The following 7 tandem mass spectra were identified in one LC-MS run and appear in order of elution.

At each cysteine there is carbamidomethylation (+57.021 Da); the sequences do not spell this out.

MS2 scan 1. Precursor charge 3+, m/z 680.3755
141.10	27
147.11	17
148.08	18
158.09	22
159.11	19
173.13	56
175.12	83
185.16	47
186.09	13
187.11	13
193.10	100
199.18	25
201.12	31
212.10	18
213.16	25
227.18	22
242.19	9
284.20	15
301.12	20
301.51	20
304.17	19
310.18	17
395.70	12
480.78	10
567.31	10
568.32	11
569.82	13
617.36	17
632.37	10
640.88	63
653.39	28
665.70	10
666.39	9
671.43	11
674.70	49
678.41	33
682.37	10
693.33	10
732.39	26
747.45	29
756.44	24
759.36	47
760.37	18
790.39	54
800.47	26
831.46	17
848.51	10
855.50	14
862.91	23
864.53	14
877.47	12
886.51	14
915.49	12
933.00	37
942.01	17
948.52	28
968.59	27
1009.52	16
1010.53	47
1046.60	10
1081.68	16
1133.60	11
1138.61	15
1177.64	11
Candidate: RIGTSEDTYIRPLAYKR, 90%
Interpreted peaks:
141.10	27	n/a
147.11	17	n/a
148.08	18	n/a
158.09	22	y1-NH3
159.11	19	n/a
173.13	56	n/a
175.12	83	y1
185.16	47	n/a
186.09	13	n/a
187.11	13	n/a
193.10	100	n/a
199.18	25	n/a
201.12	31	n/a
212.10	18	n/a
213.16	25	n/a
227.18	22	n/a
242.19	9	n/a
284.20	15	n/a
301.12	20	n/a
301.51	20	n/a
304.17	19	n/a
310.18	17	n/a
395.70	12	n/a
480.78	10	n/a
567.31	10	n/a
568.32	11	n/a
569.82	13	n/a
617.36	17	n/a
632.37	10	y10-NH3++
640.88	63	y10++
653.39	28	n/a
665.70	10	n/a
666.39	9	n/a
671.43	11	n/a
674.70	49	p-NH3+++
678.41	33	n/a
682.37	10	n/a
693.33	10	n/a
732.39	26	n/a
747.45	29	y6
756.44	24	n/a
759.36	47	b7
760.37	18	n/a
790.39	54	n/a
800.47	26	n/a
831.46	17	n/a
848.51	10	n/a
855.50	14	n/a
862.91	23	n/a
864.53	14	n/a
877.47	12	n/a
886.51	14	n/a
915.49	12	n/a
933.00	37	b16++
942.01	17	y16++
948.52	28	n/a
968.59	27	n/a
1009.52	16	n/a
1010.53	47	n/a
1046.60	10	n/a
1081.68	16	n/a
1133.60	11	n/a
1138.61	15	n/a
1177.64	11	n/a

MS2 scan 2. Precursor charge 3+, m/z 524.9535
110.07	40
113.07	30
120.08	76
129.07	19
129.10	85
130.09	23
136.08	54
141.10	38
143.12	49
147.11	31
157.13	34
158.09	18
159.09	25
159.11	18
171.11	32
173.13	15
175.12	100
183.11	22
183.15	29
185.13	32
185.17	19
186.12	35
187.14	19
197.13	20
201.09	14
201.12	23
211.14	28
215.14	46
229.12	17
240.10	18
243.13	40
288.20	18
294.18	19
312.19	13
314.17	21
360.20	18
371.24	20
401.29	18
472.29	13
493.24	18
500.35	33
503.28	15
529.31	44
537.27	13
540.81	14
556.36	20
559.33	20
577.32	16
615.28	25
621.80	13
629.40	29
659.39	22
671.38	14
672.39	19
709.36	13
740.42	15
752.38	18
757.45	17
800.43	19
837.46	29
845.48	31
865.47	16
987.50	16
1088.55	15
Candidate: NSKYPPEQEVLLR, 99%
Interpreted peaks:
110.07	40	n/a
113.07	30	n/a
120.08	76	n/a
129.07	19	n/a
129.10	85	n/a
130.09	23	n/a
136.08	54	immonium Y
141.10	38	n/a
143.12	49	n/a
147.11	31	n/a
157.13	34	n/a
158.09	18	y1-NH3
159.09	25	n/a
159.11	18	n/a
171.11	32	n/a
173.13	15	n/a
175.12	100	y1
183.11	22	n/a
183.15	29	n/a
185.13	32	n/a
185.17	19	n/a
186.12	35	n/a
187.14	19	n/a
197.13	20	n/a
201.09	14	n/a
201.12	23	n/a
211.14	28	n/a
215.14	46	n/a
229.12	17	n/a
240.10	18	n/a
243.13	40	n/a
288.20	18	y2
294.18	19	n/a
312.19	13	n/a
314.17	21	n/a
360.20	18	n/a
371.24	20	n/a
401.29	18	y3
472.29	13	n/a
493.24	18	b4
500.35	33	y4
503.28	15	n/a
529.31	44	n/a
537.27	13	n/a
540.81	14	y9++
556.36	20	n/a
559.33	20	n/a
577.32	16	n/a
615.28	25	n/a
621.80	13	n/a
629.40	29	y5
659.39	22	n/a
671.38	14	n/a
672.39	19	n/a
709.36	13	n/a
740.42	15	y6-NH3
752.38	18	n/a
757.45	17	y6
800.43	19	n/a
837.46	29	n/a
845.48	31	n/a
865.47	16	n/a
987.50	16	n/a
1088.55	15	n/a

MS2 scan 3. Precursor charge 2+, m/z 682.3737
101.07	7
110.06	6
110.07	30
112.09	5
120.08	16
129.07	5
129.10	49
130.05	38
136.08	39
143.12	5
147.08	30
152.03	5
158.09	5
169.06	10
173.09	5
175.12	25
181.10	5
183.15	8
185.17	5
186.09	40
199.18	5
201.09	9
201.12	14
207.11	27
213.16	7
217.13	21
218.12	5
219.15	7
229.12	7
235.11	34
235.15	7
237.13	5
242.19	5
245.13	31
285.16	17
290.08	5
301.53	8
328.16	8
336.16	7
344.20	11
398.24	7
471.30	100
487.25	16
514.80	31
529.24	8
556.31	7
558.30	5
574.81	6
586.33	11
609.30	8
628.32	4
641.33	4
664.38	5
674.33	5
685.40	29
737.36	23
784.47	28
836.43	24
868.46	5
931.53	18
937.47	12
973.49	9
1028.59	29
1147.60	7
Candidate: YATPFVVDPAKR, 99%
Interpreted peaks:
101.07	7	n/a
110.06	6	n/a
110.07	30	n/a
112.09	5	immonium R-NH3
120.08	16	immonium F
129.07	5	n/a
129.10	49	n/a
130.05	38	n/a
136.08	39	immonium Y
143.12	5	n/a
147.08	30	n/a
152.03	5	n/a
158.09	5	y1-NH3
169.06	10	n/a
173.09	5	int AT
175.12	25	y1
181.10	5	n/a
183.15	8	n/a
185.17	5	n/a
186.09	40	n/a
199.18	5	n/a
201.09	9	n/a
201.12	14	n/a
207.11	27	a2
213.16	7	n/a
217.13	21	int PF-CO
218.12	5	n/a
219.15	7	n/a
229.12	7	n/a
235.11	34	b2
235.15	7	n/a
237.13	5	n/a
242.19	5	n/a
245.13	31	int PF
285.16	17	n/a
290.08	5	n/a
301.53	8	n/a
328.16	8	n/a
336.16	7	b3
344.20	11	int PFV
398.24	7	n/a
471.30	100	y4
487.25	16	n/a
514.80	31	y9++
529.24	8	n/a
556.31	7	y10-H2O++
558.30	5	n/a
574.81	6	n/a
586.33	11	y5
609.30	8	n/a
628.32	4	n/a
641.33	4	n/a
664.38	5	n/a
674.33	5	n/a
685.40	29	y6
737.36	23	n/a
784.47	28	y7
836.43	24	n/a
868.46	5	n/a
931.53	18	y8
937.47	12	n/a
973.49	9	n/a
1028.59	29	y9
1147.60	7	n/a
Likely co-fragmented peptide: DLYHVQSEFAR, 2+, precursor 682.83. Ions: b2 229.12, b4 529.24, y5 609.30, y6 737.36, y7 836.43, y8 973.49

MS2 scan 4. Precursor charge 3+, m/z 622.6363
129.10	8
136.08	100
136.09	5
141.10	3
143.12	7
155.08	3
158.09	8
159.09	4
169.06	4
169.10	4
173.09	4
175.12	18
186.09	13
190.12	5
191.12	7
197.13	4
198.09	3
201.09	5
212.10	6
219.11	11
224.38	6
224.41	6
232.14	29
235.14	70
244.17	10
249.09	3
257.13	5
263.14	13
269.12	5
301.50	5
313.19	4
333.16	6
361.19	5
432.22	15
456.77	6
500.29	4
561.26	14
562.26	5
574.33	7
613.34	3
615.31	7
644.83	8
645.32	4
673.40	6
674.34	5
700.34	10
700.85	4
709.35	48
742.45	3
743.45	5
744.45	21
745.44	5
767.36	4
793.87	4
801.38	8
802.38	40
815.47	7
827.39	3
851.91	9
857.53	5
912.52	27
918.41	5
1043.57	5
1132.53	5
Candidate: YVADERTLDELEAEGR, 99%
Interpreted peaks:
129.10	8	n/a
136.08	100	immonium Y
136.09	5	n/a
141.10	3	n/a
143.12	7	n/a
155.08	3	n/a
158.09	8	y1-NH3
159.09	4	n/a
169.06	4	n/a
169.10	4	n/a
173.09	4	int EA-CO
175.12	18	y1
186.09	13	n/a
190.12	5	n/a
191.12	7	n/a
197.13	4	n/a
198.09	3	n/a
201.09	5	int EA
212.10	6	n/a
219.11	11	n/a
224.38	6	n/a
224.41	6	n/a
232.14	29	y2
235.14	70	a2
244.17	10	n/a
249.09	3	n/a
257.13	5	n/a
263.14	13	b2
269.12	5	n/a
301.50	5	n/a
313.19	4	n/a
333.16	6	n/a
361.19	5	y3
432.22	15	y4
456.77	6	n/a
500.29	4	n/a
561.26	14	y5
562.26	5	n/a
574.33	7	n/a
613.34	3	n/a
615.31	7	n/a
644.83	8	y11++
645.32	4	n/a
673.40	6	n/a
674.34	5	y6
700.34	10	y12-H2O++
700.85	4	n/a
709.35	48	y12++
742.45	3	n/a
743.45	5	n/a
744.45	21	n/a
745.44	5	n/a
767.36	4	n/a
793.87	4	y14-NH3++
801.38	8	n/a
802.38	40	y14++
815.47	7	n/a
827.39	3	n/a
851.91	9	y15++
857.53	5	n/a
912.52	27	n/a
918.41	5	y8
1043.57	5	n/a
1132.53	5	y10

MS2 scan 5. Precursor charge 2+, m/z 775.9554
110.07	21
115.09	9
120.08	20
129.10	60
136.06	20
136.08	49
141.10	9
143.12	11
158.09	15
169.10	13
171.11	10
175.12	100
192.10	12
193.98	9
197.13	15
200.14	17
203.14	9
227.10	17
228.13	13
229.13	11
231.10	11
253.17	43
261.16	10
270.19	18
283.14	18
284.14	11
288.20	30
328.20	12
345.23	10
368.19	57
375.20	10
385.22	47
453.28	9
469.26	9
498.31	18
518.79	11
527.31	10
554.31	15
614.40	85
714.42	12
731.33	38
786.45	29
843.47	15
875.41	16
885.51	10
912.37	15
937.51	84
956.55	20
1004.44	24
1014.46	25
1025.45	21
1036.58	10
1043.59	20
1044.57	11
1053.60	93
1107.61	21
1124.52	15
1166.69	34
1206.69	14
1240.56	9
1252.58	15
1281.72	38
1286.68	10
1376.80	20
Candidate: LRDLPAVGDVAVVAR, 99%
Interpreted peaks:
110.07	21	n/a
115.09	9	n/a
120.08	20	n/a
129.10	60	n/a
136.06	20	n/a
136.08	49	n/a
141.10	9	int PA-CO
143.12	11	int AV-CO
158.09	15	y1-NH3
169.10	13	int PA
171.11	10	int AV
175.12	100	y1
192.10	12	n/a
193.98	9	n/a
197.13	15	n/a
200.14	17	n/a
203.14	9	n/a
227.10	17	n/a
228.13	13	int AVG
229.13	11	y2-NH3
231.10	11	n/a
253.17	43	b2-NH3
261.16	10	n/a
270.19	18	b2
283.14	18	n/a
284.14	11	n/a
288.20	30	n/a
328.20	12	y3-NH3
345.23	10	y3
368.19	57	b3-NH3
375.20	10	n/a
385.22	47	b3
453.28	9	n/a
469.26	9	b9++
498.31	18	b4
518.79	11	b10++
527.31	10	y11++
554.31	15	b11++
614.40	85	y6
714.42	12	n/a
731.33	38	n/a
786.45	29	y8
843.47	15	n/a
875.41	16	n/a
885.51	10	y9
912.37	15	n/a
937.51	84	b9
956.55	20	y10
1004.44	24	n/a
1014.46	25	n/a
1025.45	21	n/a
1036.58	10	b10
1043.59	20	n/a
1044.57	11	n/a
1053.60	93	y11
1107.61	21	b11
1124.52	15	n/a
1166.69	34	y12
1206.69	14	b12
1240.56	9	n/a
1252.58	15	n/a
1281.72	38	y13
1286.68	10	n/a
1376.80	20	b14

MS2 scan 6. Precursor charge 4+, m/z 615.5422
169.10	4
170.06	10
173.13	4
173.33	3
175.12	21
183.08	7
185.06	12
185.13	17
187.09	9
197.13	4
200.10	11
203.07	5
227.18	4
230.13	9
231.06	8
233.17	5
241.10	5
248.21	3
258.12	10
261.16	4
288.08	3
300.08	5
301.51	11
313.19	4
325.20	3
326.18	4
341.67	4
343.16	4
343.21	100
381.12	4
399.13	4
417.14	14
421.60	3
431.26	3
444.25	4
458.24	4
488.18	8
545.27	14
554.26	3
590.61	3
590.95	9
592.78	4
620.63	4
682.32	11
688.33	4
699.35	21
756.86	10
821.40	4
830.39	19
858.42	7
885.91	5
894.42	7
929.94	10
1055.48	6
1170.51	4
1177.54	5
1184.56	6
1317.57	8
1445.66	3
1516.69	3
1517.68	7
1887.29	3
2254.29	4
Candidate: DDWALAQFDGRPLYEHSDPAR, 99%
Interpreted peaks:
169.10	4	int PA
170.06	10	n/a
173.13	4	n/a
173.33	3	n/a
175.12	21	y1
183.08	7	n/a
185.06	12	n/a
185.13	17	int AL
187.09	9	n/a
197.13	4	n/a
200.10	11	int AQ
203.07	5	a2
227.18	4	n/a
230.13	9	int WA-CO
231.06	8	b2
233.17	5	n/a
241.10	5	n/a
248.21	3	n/a
258.12	10	int WA
261.16	4	n/a
288.08	3	n/a
300.08	5	n/a
301.51	11	n/a
313.19	4	int LAQ
325.20	3	y3-H2O
326.18	4	y3-NH3
341.67	4	y6++
343.16	4	n/a
343.21	100	y3
381.12	4	n/a
399.13	4	b3-H2O
417.14	14	b3
421.60	3	n/a
431.26	3	n/a
444.25	4	n/a
458.24	4	y4
488.18	8	b4
545.27	14	y5
554.26	3	n/a
590.61	3	n/a
590.95	9	n/a
592.78	4	y10++
620.63	4	n/a
682.32	11	y6
688.33	4	n/a
699.35	21	y12++
756.86	10	y13++
821.40	4	y14-H2O++
830.39	19	y14++
858.42	7	n/a
885.91	5	y15-NH3++
894.42	7	y15++
929.94	10	y16++
1055.48	6	n/a
1170.51	4	n/a
1177.54	5	n/a
1184.56	6	y10
1317.57	8	n/a
1445.66	3	n/a
1516.69	3	n/a
1517.68	7	n/a
1887.29	3	n/a
2254.29	4	n/a

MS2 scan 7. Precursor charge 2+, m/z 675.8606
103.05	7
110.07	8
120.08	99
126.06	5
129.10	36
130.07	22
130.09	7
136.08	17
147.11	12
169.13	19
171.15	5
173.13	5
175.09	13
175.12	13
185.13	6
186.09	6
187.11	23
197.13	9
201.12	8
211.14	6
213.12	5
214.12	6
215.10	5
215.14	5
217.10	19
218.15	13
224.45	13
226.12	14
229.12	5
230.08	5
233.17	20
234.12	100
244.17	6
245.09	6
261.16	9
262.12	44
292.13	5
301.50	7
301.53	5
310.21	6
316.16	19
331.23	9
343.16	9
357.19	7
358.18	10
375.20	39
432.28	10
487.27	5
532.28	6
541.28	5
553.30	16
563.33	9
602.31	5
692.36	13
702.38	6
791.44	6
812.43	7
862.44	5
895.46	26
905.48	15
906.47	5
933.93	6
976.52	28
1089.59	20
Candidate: NFLANVEMTLAK, 99%
Interpreted peaks:
103.05	7	n/a
110.07	8	n/a
120.08	99	immonium F
126.06	5	n/a
129.10	36	y1-H2O
130.07	22	n/a
130.09	7	y1-NH3
136.08	17	n/a
147.11	12	y1
169.13	19	n/a
171.15	5	n/a
173.13	5	n/a
175.09	13	n/a
175.12	13	n/a
185.13	6	int LA
186.09	6	int AN
187.11	23	n/a
197.13	9	int TL-H2O
201.12	8	y2-NH3
211.14	6	n/a
213.12	5	n/a
214.12	6	int NV
215.10	5	n/a
215.14	5	int TL
217.10	19	n/a
218.15	13	y2
224.45	13	n/a
226.12	14	n/a
229.12	5	int VE
230.08	5	n/a
233.17	20	int FL-CO
234.12	100	a2
244.17	6	n/a
245.09	6	b2-NH3
261.16	9	int FL
262.12	44	b2
292.13	5	n/a
301.50	7	n/a
301.53	5	n/a
310.21	6	n/a
316.16	19	n/a
331.23	9	y3
343.16	9	int NVE
357.19	7	b3-H2O
358.18	10	b3-NH3
375.20	39	b3
432.28	10	y4
487.27	5	n/a
532.28	6	n/a
541.28	5	n/a
553.30	16	n/a
563.33	9	y5
602.31	5	n/a
692.36	13	y6
702.38	6	n/a
791.44	6	y7
812.43	7	n/a
862.44	5	n/a
895.46	26	n/a
905.48	15	y8
906.47	5	n/a
933.93	6	n/a
976.52	28	y9
1089.59	20	y10

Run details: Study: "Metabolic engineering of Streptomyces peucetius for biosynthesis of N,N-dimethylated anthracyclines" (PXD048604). The sample was taken from Streptomyces peucetius subsp. caesius. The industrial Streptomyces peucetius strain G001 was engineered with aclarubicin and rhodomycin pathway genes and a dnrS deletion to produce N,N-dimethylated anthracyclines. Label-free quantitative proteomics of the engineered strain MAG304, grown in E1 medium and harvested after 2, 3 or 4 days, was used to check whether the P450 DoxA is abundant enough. Digestion: trypsin. The instrument in this experiment was Q Exactive HF; ions were fragmented by HCD.